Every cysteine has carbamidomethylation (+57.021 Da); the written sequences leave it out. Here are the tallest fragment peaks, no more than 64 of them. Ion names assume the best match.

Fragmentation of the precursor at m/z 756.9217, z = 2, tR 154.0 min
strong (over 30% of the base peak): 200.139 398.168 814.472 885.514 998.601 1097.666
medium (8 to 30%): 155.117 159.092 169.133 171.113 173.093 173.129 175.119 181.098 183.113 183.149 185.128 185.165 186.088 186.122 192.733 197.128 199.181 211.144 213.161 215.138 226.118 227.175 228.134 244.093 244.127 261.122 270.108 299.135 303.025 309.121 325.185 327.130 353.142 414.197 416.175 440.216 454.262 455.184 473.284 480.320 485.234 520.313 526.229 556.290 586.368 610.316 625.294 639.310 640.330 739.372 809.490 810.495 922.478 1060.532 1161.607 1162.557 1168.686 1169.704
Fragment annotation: y1 (175.12); y5 (473.28); y6 (586.37); y8 (814.47); y9 (885.51); y10 (998.60); y11 (1097.67); y12 (1168.69); b3 (244.09); b5 (416.18); b4-H2O (327.13); b5-H2O (398.17); b7-H2O (610.32); int. ATA-H2O (226.12); int. ATA (244.13)
Likeliest peptide: GDATAVLAEVLGAAVR
Confidence: almost certain
Not ruled out: none in contention
Share of listed intensity explained: 42% | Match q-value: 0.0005 | Protein: Response regulaotr, CheY family belongs to the phcBSRQ operon that regulates phcA (phcQ, Q1LJ54) | Protein positions: 235-250 | Protein's organism: Cupriavidus metallidurans

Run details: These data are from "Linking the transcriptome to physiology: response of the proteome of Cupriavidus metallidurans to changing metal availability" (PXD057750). organism=Cupriavidus metallidurans CH34. The sample: medium: Tris-buffered mineral salt medium with sodium gluconate. Proteins were digested with trypsin. Mass spectrometer: Orbitrap Exploris 480. Fragmentation method: HCD.